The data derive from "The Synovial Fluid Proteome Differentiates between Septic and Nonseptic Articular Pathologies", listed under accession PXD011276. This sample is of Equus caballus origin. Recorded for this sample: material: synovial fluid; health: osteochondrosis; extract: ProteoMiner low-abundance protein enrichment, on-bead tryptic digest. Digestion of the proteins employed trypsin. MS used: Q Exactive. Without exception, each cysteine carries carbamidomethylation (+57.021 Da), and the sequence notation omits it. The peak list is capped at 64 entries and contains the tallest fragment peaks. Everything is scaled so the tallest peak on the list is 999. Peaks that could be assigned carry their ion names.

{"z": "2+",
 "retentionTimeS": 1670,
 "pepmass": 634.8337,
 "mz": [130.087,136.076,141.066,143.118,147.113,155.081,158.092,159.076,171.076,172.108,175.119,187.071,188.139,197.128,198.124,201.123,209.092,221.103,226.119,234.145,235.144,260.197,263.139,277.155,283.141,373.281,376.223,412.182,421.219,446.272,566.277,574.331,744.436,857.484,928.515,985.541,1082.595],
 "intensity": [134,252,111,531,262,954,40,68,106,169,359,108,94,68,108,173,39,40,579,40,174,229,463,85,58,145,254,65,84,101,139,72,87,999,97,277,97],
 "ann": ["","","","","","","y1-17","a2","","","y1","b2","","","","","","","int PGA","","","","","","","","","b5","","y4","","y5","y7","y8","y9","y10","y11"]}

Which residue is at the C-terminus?
Arginine [R].

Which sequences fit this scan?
{"GEPGAP(ox)GIQTGIR": "probable"}

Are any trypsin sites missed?
No site was missed.

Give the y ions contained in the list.
y1, y4, y5, y7, y8, y9, y10 and y11.